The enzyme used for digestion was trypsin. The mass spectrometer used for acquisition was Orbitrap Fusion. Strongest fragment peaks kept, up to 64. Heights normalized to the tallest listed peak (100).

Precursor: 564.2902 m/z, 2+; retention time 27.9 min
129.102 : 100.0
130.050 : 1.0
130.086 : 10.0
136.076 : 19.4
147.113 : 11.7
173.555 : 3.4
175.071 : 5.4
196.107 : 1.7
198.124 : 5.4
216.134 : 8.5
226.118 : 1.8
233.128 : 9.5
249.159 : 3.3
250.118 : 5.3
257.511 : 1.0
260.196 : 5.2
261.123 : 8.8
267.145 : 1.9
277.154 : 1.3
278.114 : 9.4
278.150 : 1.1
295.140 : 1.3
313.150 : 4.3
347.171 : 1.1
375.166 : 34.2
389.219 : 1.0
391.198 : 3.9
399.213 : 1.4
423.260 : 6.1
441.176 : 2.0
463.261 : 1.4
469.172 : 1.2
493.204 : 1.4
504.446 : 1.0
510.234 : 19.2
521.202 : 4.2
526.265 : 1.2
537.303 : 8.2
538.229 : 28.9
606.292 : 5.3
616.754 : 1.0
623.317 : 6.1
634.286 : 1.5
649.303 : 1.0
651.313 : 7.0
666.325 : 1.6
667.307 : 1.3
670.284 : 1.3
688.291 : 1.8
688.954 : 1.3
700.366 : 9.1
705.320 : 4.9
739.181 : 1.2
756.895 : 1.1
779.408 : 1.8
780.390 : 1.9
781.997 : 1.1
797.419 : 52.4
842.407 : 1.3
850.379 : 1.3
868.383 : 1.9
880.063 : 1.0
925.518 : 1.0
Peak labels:
| m/z | ion |
|---|---|
| 147.113 | y_1 |
| 260.196 | y_2 |
| 423.260 | y_3 |
| 537.303 | y_4 |
| 700.366 | y_5 |
| 797.419 | y_6 |
| 399.213 | y_6²⁺ |
| 925.518 | y_7 |
| 463.261 | y_7²⁺ |
| 705.320 | b_6 |
| 868.383 | b_7 |
| 129.102 | y_1-H2O |
| 130.086 | y_1-NH3 |
| 780.390 | y_6-NH3 |
| 313.150 | b_3-H2O |
| 688.291 | b_6-NH3 |
| 850.379 | b_7-H2O |
| 175.071 | a_2 |
| 375.166 | int(PYN) |
| 389.219 | int(KPY) |
| 391.198 | int(NYI) |
| 441.176 | int(YNY) |
| 538.229 | int(PYNY) |
| 651.313 | int(PYNYI) |
| 136.076 | imm Y |
Interpretation: DSKPYNYIK, firm
Molecular formula: C52H78N12O16
Calculated monoisotopic mass: 1126.5659 Da
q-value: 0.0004
Precursor neutral mass: 1126.566 Da
Order not shown by the fragments: D1-S2